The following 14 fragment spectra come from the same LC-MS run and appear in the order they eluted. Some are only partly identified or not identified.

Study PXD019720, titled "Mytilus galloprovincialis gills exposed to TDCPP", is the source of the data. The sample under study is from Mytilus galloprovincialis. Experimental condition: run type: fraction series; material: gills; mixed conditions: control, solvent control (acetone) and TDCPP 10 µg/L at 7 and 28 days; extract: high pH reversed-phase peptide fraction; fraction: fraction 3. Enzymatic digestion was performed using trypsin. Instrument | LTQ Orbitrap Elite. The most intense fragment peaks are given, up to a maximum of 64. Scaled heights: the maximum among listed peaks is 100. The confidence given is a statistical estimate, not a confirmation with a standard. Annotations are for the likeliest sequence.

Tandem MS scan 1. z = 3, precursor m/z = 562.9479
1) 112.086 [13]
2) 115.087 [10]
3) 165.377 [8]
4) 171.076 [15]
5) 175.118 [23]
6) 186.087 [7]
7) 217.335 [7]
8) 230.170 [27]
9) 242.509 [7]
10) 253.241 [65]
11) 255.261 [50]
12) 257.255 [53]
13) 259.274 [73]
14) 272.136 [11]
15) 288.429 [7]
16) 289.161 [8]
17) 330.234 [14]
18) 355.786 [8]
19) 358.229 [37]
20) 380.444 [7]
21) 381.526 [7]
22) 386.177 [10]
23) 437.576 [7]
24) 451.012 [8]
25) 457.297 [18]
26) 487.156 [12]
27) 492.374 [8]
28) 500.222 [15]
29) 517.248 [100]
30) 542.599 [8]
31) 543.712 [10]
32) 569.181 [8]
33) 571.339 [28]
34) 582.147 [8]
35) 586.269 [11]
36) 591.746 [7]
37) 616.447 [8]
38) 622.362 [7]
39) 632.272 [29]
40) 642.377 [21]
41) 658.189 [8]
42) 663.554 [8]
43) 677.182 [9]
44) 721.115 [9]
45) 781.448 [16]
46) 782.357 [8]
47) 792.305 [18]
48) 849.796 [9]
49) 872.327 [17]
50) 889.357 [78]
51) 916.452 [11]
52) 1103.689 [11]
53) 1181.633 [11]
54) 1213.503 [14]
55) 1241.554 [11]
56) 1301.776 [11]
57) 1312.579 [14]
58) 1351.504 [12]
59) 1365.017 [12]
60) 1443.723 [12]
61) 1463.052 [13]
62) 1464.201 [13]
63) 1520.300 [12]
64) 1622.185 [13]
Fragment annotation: 175.118 = y1, 289.161 = y2, 517.248 = y4, 632.272 = y5, 792.305 = y6, 889.357 = y7, 358.229 = b1, 457.297 = b2, 571.339 = b3, 642.377 = b4, 272.136 = y2-NH3, 386.177 = y3-NH3, 500.222 = y4-NH3, 872.327 = y7-NH3, 1213.503 = y10-NH3, 1312.579 = y11-NH3, 781.448 = b5-NH3, 330.234 = a1, 186.087 = internal NA, 487.156 = internal PC[+57.0215]N[+0.9840]N, 112.086 = immonium R-NH3, 230.170 = intact tag
Top candidate: [+229.1629]-QVNARPC[+57.0215]N[+0.9840]NNNR
ID confidence: 99%
Elemental formula: C63[13C]4H112N25[15N]O23S | Matched intensity: 47% | Bonds covered: 10 of 11 | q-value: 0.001 | From protein: RNA-binding protein Musashi (MGAL_10B036119, A0A8B6D2Y9)

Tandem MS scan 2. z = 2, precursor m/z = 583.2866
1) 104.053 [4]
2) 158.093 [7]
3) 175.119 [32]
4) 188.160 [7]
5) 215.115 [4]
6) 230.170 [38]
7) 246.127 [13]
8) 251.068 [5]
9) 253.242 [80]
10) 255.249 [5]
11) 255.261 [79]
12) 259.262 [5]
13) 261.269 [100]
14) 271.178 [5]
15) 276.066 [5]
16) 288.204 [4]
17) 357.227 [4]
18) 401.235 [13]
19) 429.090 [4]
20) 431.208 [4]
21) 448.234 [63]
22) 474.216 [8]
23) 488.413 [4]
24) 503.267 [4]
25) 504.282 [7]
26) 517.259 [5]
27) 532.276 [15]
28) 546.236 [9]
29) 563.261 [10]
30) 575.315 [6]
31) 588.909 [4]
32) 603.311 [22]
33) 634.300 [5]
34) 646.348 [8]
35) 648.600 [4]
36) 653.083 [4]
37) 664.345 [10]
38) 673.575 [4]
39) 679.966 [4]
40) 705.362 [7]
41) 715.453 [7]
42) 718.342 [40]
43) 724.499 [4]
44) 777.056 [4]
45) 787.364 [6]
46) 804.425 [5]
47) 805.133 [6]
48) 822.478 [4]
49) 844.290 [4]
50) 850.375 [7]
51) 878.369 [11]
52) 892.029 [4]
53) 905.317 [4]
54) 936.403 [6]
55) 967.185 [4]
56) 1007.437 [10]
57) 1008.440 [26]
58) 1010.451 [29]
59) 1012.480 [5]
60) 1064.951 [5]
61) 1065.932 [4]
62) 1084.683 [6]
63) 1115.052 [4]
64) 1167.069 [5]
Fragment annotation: 175.119 = y1, 288.204 = y2, 448.234 = y3, 563.261 = y4, 634.300 = y5, 401.235 = b2, 532.276 = b3, 603.311 = b4, 718.342 = b5, 878.369 = b6, 158.093 = y1-NH3, 271.178 = y2-NH3, 431.208 = y3-NH3, 546.236 = y4-NH3, 504.282 = a3, 575.315 = a4, 850.375 = a6, 104.053 = immonium M, 230.170 = intact tag
Top candidate: [+229.1629]-GNMAN[+0.9840]C[+57.0215]IR
ID confidence: 99%
Elemental formula: C43[13C]4H81N14[15N]O15S2 | Matched intensity: 36% | Bonds covered: 6 of 7 | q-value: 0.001 | From protein: ADP/ATP translocase (MGAL_10B012675, A0A8B6GV47)

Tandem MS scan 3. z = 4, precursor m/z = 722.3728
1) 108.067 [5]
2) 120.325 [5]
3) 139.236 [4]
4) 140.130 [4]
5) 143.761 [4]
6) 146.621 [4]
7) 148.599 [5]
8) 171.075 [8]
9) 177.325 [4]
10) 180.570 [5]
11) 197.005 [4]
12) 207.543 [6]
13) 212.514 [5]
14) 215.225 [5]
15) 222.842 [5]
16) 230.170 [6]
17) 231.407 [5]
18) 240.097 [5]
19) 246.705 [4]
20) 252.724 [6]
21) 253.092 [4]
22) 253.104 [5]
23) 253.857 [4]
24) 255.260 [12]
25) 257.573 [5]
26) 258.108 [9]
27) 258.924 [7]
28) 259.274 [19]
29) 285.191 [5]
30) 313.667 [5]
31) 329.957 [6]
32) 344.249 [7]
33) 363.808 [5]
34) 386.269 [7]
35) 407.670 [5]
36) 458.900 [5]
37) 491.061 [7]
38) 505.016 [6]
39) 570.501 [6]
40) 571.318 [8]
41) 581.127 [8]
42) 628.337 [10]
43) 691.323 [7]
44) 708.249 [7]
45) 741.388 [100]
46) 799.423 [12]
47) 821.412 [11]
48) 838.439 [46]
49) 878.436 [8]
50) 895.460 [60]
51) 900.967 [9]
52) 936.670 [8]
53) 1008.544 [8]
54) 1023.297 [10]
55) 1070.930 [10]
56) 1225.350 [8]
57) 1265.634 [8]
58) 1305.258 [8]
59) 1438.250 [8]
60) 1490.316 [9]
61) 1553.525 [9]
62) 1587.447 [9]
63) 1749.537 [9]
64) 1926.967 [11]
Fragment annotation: 571.318 = y5, 628.337 = y6, 741.388 = y7, 838.439 = y8, 895.460 = y9, 1008.544 = y10, 1265.634 = y13, 386.269 = b1, 821.412 = y8-NH3, 878.436 = y9-NH3, 171.075 = internal P[+15.9949]G, 240.097 = internal AGE-H2O, 258.108 = internal AGE, 230.170 = intact tag
Top candidate: [+229.1629]-RGPSGERGPSGPAGEP[+15.9949]GSLGPP[+15.9949]GPIGER
ID confidence: 35%

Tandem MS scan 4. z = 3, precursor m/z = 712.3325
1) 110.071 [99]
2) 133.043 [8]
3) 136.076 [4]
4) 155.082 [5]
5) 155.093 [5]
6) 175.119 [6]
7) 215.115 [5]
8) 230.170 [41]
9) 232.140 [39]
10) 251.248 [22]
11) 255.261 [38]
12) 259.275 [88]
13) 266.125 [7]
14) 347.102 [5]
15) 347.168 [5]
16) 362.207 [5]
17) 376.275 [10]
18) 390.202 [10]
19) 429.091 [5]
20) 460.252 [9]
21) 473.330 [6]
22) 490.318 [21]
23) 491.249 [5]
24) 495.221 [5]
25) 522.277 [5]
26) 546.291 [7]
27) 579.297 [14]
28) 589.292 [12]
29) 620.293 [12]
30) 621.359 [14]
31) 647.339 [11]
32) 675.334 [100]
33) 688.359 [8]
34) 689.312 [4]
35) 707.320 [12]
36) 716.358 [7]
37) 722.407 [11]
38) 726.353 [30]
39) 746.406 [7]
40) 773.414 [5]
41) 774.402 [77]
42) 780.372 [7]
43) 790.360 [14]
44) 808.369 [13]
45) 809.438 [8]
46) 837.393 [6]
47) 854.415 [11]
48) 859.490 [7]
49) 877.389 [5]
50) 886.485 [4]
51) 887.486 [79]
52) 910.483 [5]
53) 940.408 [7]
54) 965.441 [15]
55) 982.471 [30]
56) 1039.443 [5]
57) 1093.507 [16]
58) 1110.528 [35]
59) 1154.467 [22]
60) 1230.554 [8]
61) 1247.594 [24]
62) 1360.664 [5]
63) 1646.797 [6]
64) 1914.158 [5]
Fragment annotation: 376.275 = y1, 490.318 = y2, 621.359 = y3, 722.407 = y4, 809.438 = y5, 910.483 = y6, 491.249 = b2, 620.293 = b3, 707.320 = b4, 808.369 = b5, 1039.443 = b7, 1154.467 = b8, 689.312 = b4-H2O, 790.360 = b5-H2O, 780.372 = a5, 133.043 = immonium C(cam), 230.170 = intact tag
Top candidate: [+229.1629]-TC[+57.0215]ESTC[+57.0215]ADATSTMNK[+229.1629]
ID confidence: 40%

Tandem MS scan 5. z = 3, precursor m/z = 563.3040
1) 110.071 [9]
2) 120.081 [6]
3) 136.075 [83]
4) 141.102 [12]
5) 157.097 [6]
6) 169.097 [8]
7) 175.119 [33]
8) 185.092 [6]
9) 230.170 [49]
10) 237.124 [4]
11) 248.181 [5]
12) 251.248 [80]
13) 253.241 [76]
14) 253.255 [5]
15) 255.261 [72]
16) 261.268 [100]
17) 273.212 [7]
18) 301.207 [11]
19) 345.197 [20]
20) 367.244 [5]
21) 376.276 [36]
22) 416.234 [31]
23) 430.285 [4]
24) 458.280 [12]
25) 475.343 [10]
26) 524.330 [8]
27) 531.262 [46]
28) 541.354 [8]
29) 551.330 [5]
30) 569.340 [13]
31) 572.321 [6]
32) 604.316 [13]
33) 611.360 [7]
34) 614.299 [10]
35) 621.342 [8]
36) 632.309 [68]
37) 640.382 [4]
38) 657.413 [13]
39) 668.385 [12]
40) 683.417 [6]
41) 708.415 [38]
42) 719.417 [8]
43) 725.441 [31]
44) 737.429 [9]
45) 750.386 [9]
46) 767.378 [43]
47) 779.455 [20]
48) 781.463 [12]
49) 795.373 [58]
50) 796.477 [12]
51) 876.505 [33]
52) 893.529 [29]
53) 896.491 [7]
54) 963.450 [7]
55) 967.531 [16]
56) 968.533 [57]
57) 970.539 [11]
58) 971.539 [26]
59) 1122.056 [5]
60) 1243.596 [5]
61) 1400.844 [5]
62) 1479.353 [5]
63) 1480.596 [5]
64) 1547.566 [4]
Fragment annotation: 175.119 = y1, 541.354 = y4, 725.441 = y6, 796.477 = y7, 893.529 = y8, 301.207 = b1, 416.234 = b2, 531.262 = b3, 632.309 = b4, 795.373 = b5, 524.330 = y4-NH3, 611.360 = y5-NH3, 708.415 = y6-NH3, 779.455 = y7-NH3, 876.505 = y8-NH3, 614.299 = b4-H2O, 273.212 = a1, 604.316 = a4, 767.378 = a5, 367.244 = internal PLR, 551.330 = internal PSPLR, 136.075 = immonium Y, 230.170 = intact tag
Top candidate: [+229.1629]-AN[+0.9840]DTYPAPSPLRR
ID confidence: 99%
Elemental formula: C71[13C]4H119N20[15N]O23 | Matched intensity: 47% | Bonds covered: 9 of 12 | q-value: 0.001 | From protein: Tektin (MGAL_10B026084, A0A8B6GHQ1)

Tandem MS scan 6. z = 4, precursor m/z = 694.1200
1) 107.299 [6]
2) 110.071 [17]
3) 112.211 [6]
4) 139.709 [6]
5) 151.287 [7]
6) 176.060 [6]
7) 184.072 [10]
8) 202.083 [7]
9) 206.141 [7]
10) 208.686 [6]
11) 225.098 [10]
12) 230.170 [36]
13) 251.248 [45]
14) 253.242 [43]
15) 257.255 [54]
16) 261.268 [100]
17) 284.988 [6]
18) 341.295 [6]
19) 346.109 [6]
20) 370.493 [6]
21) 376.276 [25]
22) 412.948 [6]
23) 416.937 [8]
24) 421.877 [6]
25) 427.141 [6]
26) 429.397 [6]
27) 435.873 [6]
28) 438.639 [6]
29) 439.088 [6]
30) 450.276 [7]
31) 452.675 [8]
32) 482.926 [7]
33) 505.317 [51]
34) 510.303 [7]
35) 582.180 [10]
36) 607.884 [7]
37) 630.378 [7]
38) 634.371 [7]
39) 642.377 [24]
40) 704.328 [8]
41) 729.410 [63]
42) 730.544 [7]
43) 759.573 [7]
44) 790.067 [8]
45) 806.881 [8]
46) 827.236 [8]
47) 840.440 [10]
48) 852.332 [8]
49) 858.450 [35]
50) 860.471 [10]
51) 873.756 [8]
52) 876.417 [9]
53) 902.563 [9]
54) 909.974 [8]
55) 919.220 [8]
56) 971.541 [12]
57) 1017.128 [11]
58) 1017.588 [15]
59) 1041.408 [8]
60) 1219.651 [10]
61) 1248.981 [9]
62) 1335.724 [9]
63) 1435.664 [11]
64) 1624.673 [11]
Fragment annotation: 376.276 = y1, 505.317 = y2, 642.377 = y3, 729.410 = y4, 858.450 = y5, 971.541 = y6, 902.563 = b4, 1017.588 = b5, 840.440 = y5-H2O, 110.071 = immonium H, 230.170 = intact tag
Top candidate: [+229.1629]-K[+229.1629]SDIN[+0.9840]GIADNNSNLESHEK[+229.1629]
ID confidence: 85%
Elemental formula: C108[13C]12H196N29[15N]3O42 | Matched intensity: 33% | Bonds covered: 8 of 18 | From protein: Rieske domain-containing protein (MGAL_10B086507, A0A8B6CDT6)

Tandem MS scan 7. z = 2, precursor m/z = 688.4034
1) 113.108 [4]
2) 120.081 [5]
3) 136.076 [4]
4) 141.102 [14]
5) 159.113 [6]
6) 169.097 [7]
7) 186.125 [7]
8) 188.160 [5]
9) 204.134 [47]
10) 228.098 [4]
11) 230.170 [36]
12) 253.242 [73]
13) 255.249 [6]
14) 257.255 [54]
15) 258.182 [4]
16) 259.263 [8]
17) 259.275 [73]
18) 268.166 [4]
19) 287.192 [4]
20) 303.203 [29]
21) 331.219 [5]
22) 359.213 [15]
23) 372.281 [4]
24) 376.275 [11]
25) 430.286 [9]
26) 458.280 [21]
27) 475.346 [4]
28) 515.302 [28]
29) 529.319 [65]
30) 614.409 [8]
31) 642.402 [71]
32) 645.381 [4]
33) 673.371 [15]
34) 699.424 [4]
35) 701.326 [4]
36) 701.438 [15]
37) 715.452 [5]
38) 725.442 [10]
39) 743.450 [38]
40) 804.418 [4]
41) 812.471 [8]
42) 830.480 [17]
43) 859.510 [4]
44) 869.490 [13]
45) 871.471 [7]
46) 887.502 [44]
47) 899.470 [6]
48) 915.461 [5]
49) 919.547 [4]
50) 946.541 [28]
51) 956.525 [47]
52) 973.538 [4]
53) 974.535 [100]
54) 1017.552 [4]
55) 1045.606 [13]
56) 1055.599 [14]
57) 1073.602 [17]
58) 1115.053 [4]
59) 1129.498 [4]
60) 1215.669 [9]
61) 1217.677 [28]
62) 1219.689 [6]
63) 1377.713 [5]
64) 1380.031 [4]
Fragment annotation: 376.275 = y1, 475.346 = y2, 701.438 = y4, 859.510 = y6, 974.535 = y7, 287.192 = b1, 515.302 = b3, 673.371 = b5, 899.470 = b7, 956.525 = y7-H2O, 372.281 = a2, 645.381 = a5, 871.471 = a7, 230.170 = intact tag
Top candidate: [+229.1629]-GLDASPEVK[+229.1629] via the M+2 peak
ID confidence: 90%
Elemental formula: C55[13C]8H106N12[15N]2O19 | Matched intensity: 25% | Bonds covered: 6 of 8 | From protein: Ubiquitin fusion degradation protein 1 (MGAL_10B074245, A0A8B6GXN4)

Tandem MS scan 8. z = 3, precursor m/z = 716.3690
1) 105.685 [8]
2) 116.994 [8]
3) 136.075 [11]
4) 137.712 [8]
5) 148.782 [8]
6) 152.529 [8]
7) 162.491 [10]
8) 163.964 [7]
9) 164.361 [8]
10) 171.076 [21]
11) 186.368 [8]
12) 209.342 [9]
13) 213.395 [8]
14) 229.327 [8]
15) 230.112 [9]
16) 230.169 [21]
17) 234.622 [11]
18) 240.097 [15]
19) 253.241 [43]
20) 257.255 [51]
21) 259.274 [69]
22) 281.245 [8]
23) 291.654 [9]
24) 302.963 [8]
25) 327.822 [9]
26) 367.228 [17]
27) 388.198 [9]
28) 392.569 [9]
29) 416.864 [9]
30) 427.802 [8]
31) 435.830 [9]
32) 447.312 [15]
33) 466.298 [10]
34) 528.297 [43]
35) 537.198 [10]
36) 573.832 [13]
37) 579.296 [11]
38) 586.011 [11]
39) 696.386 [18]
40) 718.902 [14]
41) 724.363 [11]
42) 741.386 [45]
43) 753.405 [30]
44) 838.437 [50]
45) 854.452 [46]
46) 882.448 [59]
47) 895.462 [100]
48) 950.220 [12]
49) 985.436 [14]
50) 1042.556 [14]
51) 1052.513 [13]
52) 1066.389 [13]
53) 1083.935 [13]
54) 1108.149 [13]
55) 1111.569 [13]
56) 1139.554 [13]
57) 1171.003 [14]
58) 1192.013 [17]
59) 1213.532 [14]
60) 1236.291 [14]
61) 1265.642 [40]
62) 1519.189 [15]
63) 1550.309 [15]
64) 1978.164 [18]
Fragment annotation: 741.386 = y7, 838.437 = y8, 895.462 = y9, 1265.642 = y13, 528.297 = b4, 696.386 = b6, 753.405 = b7, 882.448 = b8, 1052.513 = b10, 1139.554 = b11, 724.363 = y7-NH3, 854.452 = a8, 230.169 = intact tag
Top candidate: [+229.1629]-GPSGPAGEP[+15.9949]GSLGPP[+15.9949]GPIGER
ID confidence: 35%

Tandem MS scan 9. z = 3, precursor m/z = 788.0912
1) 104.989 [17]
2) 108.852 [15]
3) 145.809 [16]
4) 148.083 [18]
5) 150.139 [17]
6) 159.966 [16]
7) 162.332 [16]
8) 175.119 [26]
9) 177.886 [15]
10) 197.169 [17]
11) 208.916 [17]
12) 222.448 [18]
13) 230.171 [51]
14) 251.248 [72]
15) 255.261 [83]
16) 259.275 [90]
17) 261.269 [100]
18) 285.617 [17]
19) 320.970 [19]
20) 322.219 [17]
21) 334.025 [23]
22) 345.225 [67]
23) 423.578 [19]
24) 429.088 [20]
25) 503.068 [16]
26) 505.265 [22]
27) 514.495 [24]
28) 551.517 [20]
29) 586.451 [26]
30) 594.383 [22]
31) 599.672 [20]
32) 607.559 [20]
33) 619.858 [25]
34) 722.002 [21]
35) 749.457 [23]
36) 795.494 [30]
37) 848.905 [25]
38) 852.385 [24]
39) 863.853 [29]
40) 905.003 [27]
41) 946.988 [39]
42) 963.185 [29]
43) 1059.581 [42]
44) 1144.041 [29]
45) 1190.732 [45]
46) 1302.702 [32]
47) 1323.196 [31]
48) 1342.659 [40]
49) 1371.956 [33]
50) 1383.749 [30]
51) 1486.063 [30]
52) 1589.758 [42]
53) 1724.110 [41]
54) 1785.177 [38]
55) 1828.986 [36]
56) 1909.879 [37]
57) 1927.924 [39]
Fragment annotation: 175.119 = y1, 345.225 = y3, 1059.581 = y10, 1302.702 = y13, 230.171 = intact tag
Top candidate: [+229.1629]-AK[+229.1629]N[+0.9840]GDDGSVSNTVVVDVAR
ID confidence: 55%

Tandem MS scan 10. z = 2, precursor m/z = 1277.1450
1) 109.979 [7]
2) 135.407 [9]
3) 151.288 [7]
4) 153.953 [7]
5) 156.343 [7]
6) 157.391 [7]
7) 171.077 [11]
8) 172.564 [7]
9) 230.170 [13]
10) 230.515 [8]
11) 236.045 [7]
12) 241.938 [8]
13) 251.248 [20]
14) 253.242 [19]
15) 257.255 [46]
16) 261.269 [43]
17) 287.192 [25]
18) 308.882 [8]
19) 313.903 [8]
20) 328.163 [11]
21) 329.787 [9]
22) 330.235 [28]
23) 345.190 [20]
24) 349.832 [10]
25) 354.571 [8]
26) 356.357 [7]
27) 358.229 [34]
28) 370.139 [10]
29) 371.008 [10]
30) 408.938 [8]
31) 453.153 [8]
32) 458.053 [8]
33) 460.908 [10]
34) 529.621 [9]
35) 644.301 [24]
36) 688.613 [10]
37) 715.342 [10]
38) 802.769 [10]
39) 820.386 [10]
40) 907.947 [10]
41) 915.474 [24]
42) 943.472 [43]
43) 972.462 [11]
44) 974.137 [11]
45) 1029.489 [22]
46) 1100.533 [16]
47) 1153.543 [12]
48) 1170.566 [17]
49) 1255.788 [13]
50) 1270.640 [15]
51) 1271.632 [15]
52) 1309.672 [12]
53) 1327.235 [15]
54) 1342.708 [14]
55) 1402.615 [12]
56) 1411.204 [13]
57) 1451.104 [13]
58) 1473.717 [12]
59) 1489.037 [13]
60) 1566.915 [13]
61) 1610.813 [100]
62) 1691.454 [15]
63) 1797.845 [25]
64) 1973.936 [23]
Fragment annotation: 345.190 = y3, 644.301 = y6, 715.342 = y7, 972.462 = y10, 1029.489 = y11, 1100.533 = y12, 1270.640 = y14, 1610.813 = y18, 287.192 = b1, 358.229 = b2, 943.472 = b8, 1170.566 = b11, 328.163 = y3-NH3, 1153.543 = b11-NH3, 330.235 = a2, 915.474 = a8, 230.170 = intact tag, 1271.632 = y14 M+1
Top candidate: [+229.1629]-GAP[+15.9949]GTQGEP[+15.9949]GGIGLAGISGAP[+15.9949]GEP[+15.9949]GR
ID confidence: 35%

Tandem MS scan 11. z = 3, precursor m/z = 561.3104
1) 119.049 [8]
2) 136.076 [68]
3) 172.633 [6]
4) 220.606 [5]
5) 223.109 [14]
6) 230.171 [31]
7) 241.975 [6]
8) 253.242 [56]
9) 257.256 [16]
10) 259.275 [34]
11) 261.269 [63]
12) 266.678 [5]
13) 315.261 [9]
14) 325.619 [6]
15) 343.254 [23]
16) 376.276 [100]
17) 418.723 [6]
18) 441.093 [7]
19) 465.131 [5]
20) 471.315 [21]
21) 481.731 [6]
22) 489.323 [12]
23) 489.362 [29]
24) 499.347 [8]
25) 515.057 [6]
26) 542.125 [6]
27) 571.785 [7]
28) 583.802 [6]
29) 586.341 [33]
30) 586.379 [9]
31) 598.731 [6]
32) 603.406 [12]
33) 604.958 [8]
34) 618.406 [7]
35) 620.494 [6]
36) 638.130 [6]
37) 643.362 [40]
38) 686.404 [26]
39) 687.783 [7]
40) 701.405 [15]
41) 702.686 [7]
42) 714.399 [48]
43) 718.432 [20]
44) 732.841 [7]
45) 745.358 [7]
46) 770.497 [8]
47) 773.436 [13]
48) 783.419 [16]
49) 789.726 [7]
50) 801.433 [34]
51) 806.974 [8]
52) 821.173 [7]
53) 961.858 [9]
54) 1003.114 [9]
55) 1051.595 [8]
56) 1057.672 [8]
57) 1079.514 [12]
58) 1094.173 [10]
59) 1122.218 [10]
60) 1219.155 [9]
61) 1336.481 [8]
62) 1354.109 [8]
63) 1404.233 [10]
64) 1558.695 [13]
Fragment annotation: 376.276 = y1, 489.362 = y2, 603.406 = y3, 718.432 = y4, 343.254 = b1, 471.315 = b2, 586.341 = b3, 643.362 = b4, 714.399 = b5, 801.433 = b6, 1079.514 = b8, 586.379 = y3-NH3, 701.405 = y4-NH3, 783.419 = b6-H2O, 315.261 = a1, 686.404 = a5, 773.436 = a6, 136.076 = immonium Y, 230.171 = intact tag
Top candidate: [+229.1629]-LQN[+0.9840]GASYDNIK[+229.1629]
ID confidence: 99%
Elemental formula: C68[13C]8H122N16[15N]2O24 | Matched intensity: 53% | Bonds covered: 10 of 10 | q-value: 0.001 | From protein: Glyceraldehyde-3-phosphate dehydrogenase (MGAL_10B004219, A0A8B6DZ81)

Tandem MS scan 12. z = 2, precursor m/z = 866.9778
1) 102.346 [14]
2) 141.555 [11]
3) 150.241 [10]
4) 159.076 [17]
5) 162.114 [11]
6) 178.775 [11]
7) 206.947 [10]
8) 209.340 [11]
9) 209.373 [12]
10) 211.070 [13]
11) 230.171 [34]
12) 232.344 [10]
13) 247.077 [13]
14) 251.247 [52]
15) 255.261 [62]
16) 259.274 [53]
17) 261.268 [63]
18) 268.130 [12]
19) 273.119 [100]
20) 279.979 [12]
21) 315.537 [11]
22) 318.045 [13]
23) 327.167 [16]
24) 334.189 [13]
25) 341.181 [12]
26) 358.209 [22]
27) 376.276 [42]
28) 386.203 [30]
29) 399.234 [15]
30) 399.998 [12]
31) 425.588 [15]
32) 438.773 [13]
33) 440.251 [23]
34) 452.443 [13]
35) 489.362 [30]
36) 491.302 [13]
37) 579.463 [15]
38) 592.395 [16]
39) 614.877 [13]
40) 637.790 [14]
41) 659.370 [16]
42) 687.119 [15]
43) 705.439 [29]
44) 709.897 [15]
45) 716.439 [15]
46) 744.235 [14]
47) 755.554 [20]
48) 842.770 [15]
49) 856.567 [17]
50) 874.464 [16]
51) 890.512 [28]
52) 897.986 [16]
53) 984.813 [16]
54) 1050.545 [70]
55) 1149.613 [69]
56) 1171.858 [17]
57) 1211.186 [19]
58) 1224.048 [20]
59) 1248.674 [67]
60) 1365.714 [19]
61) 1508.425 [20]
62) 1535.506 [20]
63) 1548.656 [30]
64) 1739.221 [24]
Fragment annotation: 376.276 = y1, 489.362 = y2, 705.439 = y4, 890.512 = y6, 1050.545 = y7, 1149.613 = y8, 1248.674 = y9, 159.076 = b2, 273.119 = b3, 386.203 = b4, 358.209 = a4, 230.171 = intact tag
Top candidate: TGNLVVVC[+57.0215]ANSELK[+229.1629]
ID confidence: 99%
Elemental formula: C71[13C]4H130N19[15N]O24S | Matched intensity: 36% | Bonds covered: 10 of 13 | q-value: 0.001 | From protein: aspartate transaminase (MGAL_10B042773, A0A8B6GLQ5)

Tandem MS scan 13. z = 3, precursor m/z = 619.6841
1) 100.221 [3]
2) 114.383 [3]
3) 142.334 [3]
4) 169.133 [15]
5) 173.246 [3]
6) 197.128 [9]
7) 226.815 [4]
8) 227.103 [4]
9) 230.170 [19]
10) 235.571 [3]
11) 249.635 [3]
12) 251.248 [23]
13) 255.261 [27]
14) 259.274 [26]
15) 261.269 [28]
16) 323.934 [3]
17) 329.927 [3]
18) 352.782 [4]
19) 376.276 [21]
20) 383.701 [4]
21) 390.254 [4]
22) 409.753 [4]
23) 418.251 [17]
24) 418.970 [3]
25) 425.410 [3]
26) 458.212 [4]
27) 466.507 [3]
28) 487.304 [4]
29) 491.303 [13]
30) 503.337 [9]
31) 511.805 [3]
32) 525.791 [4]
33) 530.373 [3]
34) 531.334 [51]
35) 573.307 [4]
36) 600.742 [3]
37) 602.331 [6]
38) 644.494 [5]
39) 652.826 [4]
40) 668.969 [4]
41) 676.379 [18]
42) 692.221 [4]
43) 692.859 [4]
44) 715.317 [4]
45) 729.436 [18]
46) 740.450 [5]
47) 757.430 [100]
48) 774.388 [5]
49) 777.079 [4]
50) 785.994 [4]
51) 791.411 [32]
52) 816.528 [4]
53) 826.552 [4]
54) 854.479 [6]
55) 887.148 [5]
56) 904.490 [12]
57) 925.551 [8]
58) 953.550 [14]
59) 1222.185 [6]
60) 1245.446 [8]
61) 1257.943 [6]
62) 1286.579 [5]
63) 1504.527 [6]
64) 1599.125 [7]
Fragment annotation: 376.276 = y1, 491.303 = y2, 676.379 = y4, 791.411 = y5, 904.490 = y6, 418.251 = b2, 531.334 = b3, 757.430 = b5, 854.479 = b6, 953.550 = b7, 602.331 = y3-NH3, 774.388 = y5-NH3, 390.254 = a2, 503.337 = a3, 729.436 = a5, 925.551 = a7, 169.133 = internal PV-CO, 197.128 = internal PV, 227.103 = internal PE, 230.170 = intact tag
Top candidate: [+229.1629]-STLPEPVIDGQDK[+229.1629]
ID confidence: 99%
Elemental formula: C76[13C]8H139N17[15N]2O27 | Matched intensity: 59% | Bonds covered: 9 of 12 | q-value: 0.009 | From protein: Large ribosomal subunit protein bL12m (MGAL_10B083196, A0A8B6DAJ6)

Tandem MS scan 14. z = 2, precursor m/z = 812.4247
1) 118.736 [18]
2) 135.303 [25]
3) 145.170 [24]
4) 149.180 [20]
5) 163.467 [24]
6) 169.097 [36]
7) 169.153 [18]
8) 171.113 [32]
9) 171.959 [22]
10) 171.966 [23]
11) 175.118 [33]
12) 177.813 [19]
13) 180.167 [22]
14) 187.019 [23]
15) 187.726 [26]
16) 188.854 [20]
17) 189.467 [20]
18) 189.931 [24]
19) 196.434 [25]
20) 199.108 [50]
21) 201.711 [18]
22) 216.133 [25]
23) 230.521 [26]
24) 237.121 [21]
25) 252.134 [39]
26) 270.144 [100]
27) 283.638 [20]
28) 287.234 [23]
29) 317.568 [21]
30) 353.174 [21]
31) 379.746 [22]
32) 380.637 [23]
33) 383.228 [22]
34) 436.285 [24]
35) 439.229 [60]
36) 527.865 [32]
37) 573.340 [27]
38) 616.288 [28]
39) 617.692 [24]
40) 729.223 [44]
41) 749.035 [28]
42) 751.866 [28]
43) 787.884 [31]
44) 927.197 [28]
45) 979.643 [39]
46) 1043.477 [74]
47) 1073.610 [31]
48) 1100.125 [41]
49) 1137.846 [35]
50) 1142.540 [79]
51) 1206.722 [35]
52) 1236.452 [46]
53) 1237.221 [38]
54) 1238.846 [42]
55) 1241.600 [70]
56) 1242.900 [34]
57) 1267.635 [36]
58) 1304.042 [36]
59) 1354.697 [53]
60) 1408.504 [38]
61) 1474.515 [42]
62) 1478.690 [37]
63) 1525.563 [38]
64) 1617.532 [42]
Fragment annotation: 175.118 = y1, 439.229 = y3, 1043.477 = y9, 1142.540 = y10, 1241.600 = y11, 1354.697 = y12, 199.108 = b2, 270.144 = b3, 383.228 = b4, 252.134 = b3-H2O, 171.113 = a2
Top candidate: TPALVVGMTSLDTYR
ID confidence: 99%
Elemental formula: C71H118N18O23S | Matched intensity: 29% | Bonds covered: 7 of 14 | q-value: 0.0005